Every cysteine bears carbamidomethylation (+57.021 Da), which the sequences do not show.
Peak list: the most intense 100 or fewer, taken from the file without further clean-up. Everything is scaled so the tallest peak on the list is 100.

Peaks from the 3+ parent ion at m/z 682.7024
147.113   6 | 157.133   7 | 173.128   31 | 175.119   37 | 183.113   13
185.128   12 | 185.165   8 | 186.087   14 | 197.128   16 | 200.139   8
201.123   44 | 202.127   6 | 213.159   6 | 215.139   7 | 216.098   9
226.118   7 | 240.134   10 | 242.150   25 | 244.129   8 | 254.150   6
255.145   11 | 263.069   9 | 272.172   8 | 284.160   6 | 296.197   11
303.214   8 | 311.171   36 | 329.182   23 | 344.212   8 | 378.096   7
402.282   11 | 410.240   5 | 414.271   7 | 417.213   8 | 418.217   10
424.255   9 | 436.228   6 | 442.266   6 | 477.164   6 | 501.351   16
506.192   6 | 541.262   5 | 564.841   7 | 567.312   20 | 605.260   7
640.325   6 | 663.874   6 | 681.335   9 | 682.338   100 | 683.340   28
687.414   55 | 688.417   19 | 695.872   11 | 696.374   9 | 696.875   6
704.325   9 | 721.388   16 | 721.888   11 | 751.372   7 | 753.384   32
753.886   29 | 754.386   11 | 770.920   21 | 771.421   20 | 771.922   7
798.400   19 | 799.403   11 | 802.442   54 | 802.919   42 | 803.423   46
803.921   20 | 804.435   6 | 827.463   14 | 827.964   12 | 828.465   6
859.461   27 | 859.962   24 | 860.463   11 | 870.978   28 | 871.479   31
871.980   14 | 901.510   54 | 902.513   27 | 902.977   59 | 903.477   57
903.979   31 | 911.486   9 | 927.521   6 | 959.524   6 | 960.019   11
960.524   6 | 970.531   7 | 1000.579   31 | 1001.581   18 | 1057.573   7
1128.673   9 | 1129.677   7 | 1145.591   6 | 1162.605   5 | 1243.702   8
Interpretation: GALSLVDM(ox)DKVVDGEVVKR, secure, 99%
Elemental formula: C87H152N24O30S
Share of listed intensity explained: 76%
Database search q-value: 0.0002
From protein: Polyferredoxin protein MvhB (mvhB, Q50784)
Position in protein: 338-356
Neutral mass: 2045.085 Da
Residues whose order the peaks leave open: G1-A2, G14-E15
Fragment assignments: 902.98 y16²⁺, 903.48 y16²⁺ isotope, 687.41 y6, 802.44 y7, 901.51 y8, 803.42 y14²⁺ isotope, 201.12 int. LS, 802.92 y14²⁺, 175.12 y1, 311.17 b4-H2O, 753.38 y13²⁺, 173.13 int. LS-CO, 903.98 y16²⁺ 2nd isotope, 1000.58 y9, 871.48 y16-CH4SO²⁺ isotope, 753.89 y13²⁺ isotope, 870.98 y16-CH4SO²⁺, 902.51 y8 isotope, 859.46 y15²⁺, 242.15 b3, 859.96 y15²⁺ isotope, 329.18 b4, 770.92 y14-CH4SO²⁺, 803.92 y14²⁺ 2nd isotope, 771.42 y14-CH4SO²⁺ isotope, 688.42 y6 isotope, 1001.58 y9 isotope, 721.39 y13-CH4SO²⁺, 501.35 y4, 871.98 y16-CH4SO²⁺ 2nd isotope, 827.46 y15-CH4SO²⁺, 183.11 int. LS-H2O, 827.96 y15-CH4SO²⁺ isotope, 185.13 int. AL, 754.39 y13²⁺ 2nd isotope, 721.89 y13-CH4SO²⁺ isotope, 402.28 y3, 695.87 y12²⁺, 860.46 y15²⁺ 2nd isotope, 960.02 y17²⁺ isotope, 696.37 y12²⁺ isotope, 424.26 b5-H2O, 1128.67 y10, 263.07 int. DM(ox), 303.21 y2, 1243.70 y11, 344.21 y6²⁺, 244.13 int. DK, 185.17 int. LV-CO, 1129.68 y10 isotope, 157.13 int. AL-CO, 414.27 a5, 378.10 int. DM(ox)D, 771.92 y14-CH4SO²⁺ 2nd isotope, 564.84 y10²⁺, 213.16 int. LV, 959.52 y17²⁺, 506.19 int. DM(ox)DK, 202.13 int. LS isotope, 1145.59 b11, 663.87 y12-CH4SO²⁺, 442.27 b5, 477.16 int. VDM(ox)D, 960.52 y17²⁺ 2nd isotope, 927.52 y17-CH4SO²⁺, 828.47 y15-CH4SO²⁺ 2nd isotope, 696.88 y12²⁺ 2nd isotope

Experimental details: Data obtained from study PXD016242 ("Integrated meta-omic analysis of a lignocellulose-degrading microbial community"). Recorded for this sample: organism: SEM1b microbial consortium (Ruminiclostridium thermocellum, Coprothermobacter proteolyticus, Methanothermobacter thermautotrophicus and others); material: cells from culture; medium: spruce cellulose medium; time: 23 h. Digested with trypsin. Instrument and fragmentation method: Q Exactive, HCD.